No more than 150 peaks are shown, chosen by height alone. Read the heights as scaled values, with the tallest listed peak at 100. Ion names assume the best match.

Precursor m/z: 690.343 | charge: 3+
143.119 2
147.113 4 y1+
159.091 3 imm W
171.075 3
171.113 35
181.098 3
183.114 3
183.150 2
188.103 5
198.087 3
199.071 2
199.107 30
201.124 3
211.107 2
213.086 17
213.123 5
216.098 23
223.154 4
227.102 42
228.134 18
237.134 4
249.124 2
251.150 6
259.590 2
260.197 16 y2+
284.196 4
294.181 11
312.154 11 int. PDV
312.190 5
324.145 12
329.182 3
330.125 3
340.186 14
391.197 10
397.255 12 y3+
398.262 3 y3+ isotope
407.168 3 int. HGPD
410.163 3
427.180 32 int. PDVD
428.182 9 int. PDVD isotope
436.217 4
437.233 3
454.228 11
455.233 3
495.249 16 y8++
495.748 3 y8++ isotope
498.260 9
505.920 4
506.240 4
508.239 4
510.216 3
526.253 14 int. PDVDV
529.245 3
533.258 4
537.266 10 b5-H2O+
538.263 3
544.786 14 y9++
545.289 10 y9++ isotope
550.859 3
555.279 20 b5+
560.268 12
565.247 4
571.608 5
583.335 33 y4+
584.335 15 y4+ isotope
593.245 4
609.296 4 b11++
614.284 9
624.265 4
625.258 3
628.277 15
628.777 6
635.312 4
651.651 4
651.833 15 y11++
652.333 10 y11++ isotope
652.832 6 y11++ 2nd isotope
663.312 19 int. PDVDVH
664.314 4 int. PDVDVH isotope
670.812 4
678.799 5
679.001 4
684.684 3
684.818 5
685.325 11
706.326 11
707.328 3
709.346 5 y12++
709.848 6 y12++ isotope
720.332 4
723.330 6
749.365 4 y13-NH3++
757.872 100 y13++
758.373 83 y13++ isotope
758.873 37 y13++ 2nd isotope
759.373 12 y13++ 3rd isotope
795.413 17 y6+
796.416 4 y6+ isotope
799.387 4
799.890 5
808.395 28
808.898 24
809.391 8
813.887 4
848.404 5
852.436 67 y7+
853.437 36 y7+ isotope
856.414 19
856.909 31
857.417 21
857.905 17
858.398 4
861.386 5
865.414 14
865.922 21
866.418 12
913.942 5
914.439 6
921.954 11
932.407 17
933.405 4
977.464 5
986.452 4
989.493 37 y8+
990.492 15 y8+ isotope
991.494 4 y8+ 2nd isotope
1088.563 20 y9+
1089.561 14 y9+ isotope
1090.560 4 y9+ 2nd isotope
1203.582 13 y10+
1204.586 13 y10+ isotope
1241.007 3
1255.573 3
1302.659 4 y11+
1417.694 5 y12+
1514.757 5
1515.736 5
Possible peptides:
  (ac)-VDINAPDVDVHGPDWHLK, 0.99
Explained intensity: 51%; Backbone bonds with an ion: 12 of 17; Taxon: Homo sapiens; Precursor neutral mass: 2068.007 Da; Stretches of unproven order: V1-A5, P13-D14

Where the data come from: Species sampled: Homo sapiens. Experimental condition: strain: LoVo. Protein cleavage by trypsin. Frag. method: HCD.